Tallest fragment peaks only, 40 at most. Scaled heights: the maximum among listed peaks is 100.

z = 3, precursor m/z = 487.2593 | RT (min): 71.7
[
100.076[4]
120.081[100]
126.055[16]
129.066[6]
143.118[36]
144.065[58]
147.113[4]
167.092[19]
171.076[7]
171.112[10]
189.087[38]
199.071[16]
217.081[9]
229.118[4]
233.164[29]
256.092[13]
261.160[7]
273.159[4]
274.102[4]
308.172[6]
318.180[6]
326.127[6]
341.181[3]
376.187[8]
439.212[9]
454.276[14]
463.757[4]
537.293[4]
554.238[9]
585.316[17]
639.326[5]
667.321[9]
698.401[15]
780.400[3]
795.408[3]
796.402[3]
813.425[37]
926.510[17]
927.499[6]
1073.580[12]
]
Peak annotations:
mz,ion
147.113,y1
454.276,y3
585.316,y4
698.401,y5
813.425,y6
926.510,y7
463.757,y7++
1073.580,y8
537.293,y8++
217.081,b2
274.102,b3
796.402,y6-NH3
199.071,b2-H2O
256.092,b3-H2O
189.087,a2
143.118,internal-GI-CO
171.112,internal-GI
229.118,internal-LD
233.164,internal-IF-CO
261.160,internal-IF
308.172,internal-H[+57.0215]L
318.180,internal-GIF
326.127,internal-MH[+57.0215]
376.187,internal-FLD
439.212,internal-LMH[+57.0215]
554.238,internal-DLMH[+57.0215]
120.081,immonium F
Leading candidate: DTGIFLDLMH[+57.0215]LK
ID confidence: likely
Precursor neutral mass: 1458.756 Da

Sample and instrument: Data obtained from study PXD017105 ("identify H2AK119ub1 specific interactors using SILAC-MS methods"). The sample is from Homo sapiens. Sample conditions: strain: HEK293T; material: nuclear extract pull-down; extract: mononucleosome pull-down, in-gel digest; bait: H2AK119ub1 mononucleosome and unmodified H2A mononucleosome mixed. Enzymatic digestion was performed using trypsin. Peptides were fragmented with HCD and the spectra were recorded on Q Exactive.